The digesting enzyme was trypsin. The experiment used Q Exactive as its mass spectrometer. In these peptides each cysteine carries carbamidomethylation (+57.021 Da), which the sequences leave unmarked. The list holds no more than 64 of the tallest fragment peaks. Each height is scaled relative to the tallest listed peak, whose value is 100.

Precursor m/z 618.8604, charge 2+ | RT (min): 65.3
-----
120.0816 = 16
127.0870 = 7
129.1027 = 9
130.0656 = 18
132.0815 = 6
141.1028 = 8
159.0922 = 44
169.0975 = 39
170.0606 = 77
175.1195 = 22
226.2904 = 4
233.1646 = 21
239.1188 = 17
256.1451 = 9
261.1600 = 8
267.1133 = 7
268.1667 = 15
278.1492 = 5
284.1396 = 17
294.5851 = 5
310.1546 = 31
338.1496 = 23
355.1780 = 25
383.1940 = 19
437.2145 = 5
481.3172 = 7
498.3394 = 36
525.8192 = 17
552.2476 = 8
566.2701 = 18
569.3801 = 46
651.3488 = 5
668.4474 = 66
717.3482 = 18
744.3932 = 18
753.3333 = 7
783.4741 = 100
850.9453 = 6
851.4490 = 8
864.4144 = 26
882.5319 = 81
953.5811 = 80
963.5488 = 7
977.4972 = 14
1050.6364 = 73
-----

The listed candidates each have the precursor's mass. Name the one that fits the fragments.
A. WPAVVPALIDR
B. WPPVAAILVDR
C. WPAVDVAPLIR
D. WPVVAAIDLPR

Answer: C
Matched fragment ions of the b and y series: 8 for A, 5 for B, 11 for C and 5 for D.

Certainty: 99%
Fragment annotation:
141.1028,internal PA-CO
159.0922,immonium W
169.0975,internal PA
175.1195,y1
256.1451,a2
268.1667,internal PAV
284.1396,b2
355.1780,b3
383.1940,internal PAVD
481.3172,y4-NH3
498.3394,y4
525.8192,y10++
569.3801,y5
668.4474,y6
783.4741,y7
882.5319,y8
953.5811,y9
1050.6364,y10